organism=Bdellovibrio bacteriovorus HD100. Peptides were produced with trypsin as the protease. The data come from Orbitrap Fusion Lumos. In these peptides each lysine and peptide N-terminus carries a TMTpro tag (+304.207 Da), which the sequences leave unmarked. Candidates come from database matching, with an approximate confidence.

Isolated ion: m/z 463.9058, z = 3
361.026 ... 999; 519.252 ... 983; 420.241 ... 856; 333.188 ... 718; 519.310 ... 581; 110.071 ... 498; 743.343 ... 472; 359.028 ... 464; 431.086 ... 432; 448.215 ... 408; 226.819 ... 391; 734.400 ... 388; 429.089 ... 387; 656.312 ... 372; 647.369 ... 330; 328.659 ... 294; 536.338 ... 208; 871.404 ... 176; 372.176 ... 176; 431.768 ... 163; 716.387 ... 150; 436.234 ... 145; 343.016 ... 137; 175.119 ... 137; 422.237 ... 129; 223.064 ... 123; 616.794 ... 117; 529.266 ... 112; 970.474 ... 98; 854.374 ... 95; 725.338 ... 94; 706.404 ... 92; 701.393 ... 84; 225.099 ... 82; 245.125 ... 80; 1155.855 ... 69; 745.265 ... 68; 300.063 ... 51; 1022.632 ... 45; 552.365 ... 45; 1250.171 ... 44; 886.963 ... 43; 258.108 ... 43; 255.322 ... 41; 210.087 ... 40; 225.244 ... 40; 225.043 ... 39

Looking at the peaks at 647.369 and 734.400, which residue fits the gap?
Spacing 87.031 -> serine (S), residue mass 87.032.

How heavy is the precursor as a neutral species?
1388.696 Da, the result of (m/z minus 1.00728) times 3.

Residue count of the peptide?
Residue count: 10.

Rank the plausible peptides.
DVQSHADASR
Certainty: 99%
Next best: none

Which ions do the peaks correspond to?
175.12 y1+
333.19 y3+
448.22 y4+
519.25 y5+
656.31 y6+
328.66 y6++
743.34 y7+
372.18 y7++
871.40 y8+
970.47 y9+
420.24 b1+
519.31 b2+
647.37 b3+
734.40 b4+
436.23 b5++
529.27 b7++
245.13 y2-NH3+
725.34 y7-H2O+
854.37 y8-NH3+
716.39 b4-H2O+
706.40 a4+
225.10 int(SH)
258.11 int(ADA)
110.07 imm. H